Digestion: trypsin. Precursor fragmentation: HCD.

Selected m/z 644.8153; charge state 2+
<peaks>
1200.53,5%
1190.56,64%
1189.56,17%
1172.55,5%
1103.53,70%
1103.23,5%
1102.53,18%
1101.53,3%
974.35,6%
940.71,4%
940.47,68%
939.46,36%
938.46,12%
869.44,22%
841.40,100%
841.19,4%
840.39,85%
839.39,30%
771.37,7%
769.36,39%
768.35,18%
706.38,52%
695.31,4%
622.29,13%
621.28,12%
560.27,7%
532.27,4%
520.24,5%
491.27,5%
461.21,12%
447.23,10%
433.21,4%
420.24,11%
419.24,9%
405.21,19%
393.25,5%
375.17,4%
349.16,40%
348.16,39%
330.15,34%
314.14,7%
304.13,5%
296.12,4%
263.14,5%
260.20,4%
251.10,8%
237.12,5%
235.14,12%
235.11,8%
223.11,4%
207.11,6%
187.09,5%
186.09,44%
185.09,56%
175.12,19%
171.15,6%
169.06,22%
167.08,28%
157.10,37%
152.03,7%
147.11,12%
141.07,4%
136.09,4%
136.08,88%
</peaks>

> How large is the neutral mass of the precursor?
Multiplying (m/z − 1.00728) by 2 gives a neutral mass of 1287.616 Da.

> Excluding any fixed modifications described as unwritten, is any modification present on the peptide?
No, none to report.

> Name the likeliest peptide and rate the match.
GQYAYPSEFVK [confident, 99%]

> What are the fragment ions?
147.11 y1, 393.25 y3, 706.38 y6, 869.44 y7, 940.47 y8, 1103.53 y9, 186.09 b2, 349.16 b3, 169.06 b2-NH3, 296.12 int. PSE-H2O, 314.14 int. PSE, 330.15 int. YPS-H2O, 348.16 int. YPS, 461.21 int. PSEF, 560.27 int. PSEFV, 136.08 imm Y

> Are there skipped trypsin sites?
It has none.